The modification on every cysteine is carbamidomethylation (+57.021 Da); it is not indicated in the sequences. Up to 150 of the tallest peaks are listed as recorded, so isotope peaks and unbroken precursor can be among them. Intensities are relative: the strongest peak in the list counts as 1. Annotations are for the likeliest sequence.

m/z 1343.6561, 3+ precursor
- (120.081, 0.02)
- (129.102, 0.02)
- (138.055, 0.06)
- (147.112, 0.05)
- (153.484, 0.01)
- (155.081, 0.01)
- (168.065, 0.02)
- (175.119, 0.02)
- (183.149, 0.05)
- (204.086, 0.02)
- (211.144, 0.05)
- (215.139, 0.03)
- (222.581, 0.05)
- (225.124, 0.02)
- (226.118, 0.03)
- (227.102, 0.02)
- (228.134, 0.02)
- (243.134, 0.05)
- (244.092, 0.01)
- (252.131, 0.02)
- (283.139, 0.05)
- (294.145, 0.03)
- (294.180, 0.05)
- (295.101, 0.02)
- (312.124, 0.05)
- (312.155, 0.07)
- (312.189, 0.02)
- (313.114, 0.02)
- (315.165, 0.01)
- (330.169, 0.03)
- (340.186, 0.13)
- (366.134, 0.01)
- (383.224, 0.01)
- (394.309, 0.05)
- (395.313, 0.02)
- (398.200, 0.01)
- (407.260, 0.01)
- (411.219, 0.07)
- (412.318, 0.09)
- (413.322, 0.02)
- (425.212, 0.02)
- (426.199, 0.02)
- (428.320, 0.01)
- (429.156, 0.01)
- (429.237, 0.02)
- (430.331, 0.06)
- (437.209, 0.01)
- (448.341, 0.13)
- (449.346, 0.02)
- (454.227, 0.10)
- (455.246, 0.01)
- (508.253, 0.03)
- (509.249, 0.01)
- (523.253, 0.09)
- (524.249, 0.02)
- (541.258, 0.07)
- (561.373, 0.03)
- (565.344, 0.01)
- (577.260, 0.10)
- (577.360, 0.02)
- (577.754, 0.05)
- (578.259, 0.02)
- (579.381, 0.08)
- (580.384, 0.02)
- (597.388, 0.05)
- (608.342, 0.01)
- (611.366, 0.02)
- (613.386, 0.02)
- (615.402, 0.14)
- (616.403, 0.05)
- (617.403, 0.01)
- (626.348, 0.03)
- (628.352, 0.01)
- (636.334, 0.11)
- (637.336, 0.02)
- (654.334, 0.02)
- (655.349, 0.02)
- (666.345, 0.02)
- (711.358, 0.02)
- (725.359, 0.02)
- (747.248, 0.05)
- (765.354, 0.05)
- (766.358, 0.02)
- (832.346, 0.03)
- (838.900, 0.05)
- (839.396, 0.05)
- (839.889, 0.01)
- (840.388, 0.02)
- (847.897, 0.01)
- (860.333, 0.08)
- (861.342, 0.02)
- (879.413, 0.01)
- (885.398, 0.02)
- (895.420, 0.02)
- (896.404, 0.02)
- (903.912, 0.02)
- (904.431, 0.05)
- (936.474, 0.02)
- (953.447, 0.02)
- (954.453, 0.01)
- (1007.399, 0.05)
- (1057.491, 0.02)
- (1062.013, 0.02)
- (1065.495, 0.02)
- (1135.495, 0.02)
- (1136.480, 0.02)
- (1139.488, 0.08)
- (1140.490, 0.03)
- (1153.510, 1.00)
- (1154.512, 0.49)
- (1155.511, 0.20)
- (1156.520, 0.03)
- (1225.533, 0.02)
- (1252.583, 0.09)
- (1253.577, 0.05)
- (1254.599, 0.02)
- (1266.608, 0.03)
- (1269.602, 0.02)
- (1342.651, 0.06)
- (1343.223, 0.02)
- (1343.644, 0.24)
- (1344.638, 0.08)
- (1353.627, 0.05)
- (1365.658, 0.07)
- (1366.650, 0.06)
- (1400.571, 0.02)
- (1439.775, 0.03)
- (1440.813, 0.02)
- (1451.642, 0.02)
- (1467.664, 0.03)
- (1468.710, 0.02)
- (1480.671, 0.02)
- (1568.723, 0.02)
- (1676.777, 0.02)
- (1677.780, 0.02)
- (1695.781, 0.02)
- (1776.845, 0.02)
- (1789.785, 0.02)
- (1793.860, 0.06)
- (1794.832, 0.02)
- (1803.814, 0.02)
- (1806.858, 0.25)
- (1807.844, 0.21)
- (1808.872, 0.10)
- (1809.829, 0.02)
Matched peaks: 1153.51 y10, 1154.51 y10+i, 1806.86 y16, 1155.51 y10+2i, 340.19 int PLE, 636.33 b6-H2O, 577.26 y10^2, 454.23 int PLEN, 411.22 b4-H2O, 312.16 b3-H2O, 541.26 int PLENS, 1365.66 y25-H2O^2, 1793.86 b19, 183.15 int PL-CO, 211.14 int PL, 294.18 y2, 283.14 int PQG, 147.11 y1, 1353.63 y12, 243.13 b2, 226.12 int PQ, 1467.66 y13, 1266.61 y11, 1156.52 y10+3i, 330.17 b3, 215.14 a2, 626.35 a6, 508.25 int PQGPGA, 953.45 y17^2, 654.33 b6, 1776.85 b19-NH3, 225.12 b2-H2O, 120.08 imm. F, 903.91 y16^2, 936.47 b10, 129.10 y1-H2O, 429.24 b4, 1789.79 y16-NH3, 1136.48 y10-NH3, 1135.50 y10-H2O, 637.34 b6-H2O+i, 895.42 y16-NH3^2, 725.36 y6, 228.13 int IN, 885.40 y7, 711.36 b7, 244.09 int EN, 407.26 y3, 429.16 int PGNC, 155.08 int GP, 315.17 int NTV, 565.34 y5
Likeliest peptide: ELSVPQGPGAGAESTGEIINNTVPLENSIPGNCCSALFK isolated at M+1
Confidence in the match: 0.90
Mods: only the fixed ones
Formula: C171H275N47O61S2
Backbone bonds with an ion: 19 of 38
Protein match: Signal transducer and activator of transcription 6 (STAT6, P42226)

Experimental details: Species sampled: Homo sapiens. The sample: material: liver tissue; method: LC-MS/MS, Q Exactive HF. The protease here was trypsin. Ion dissociation was performed by HCD.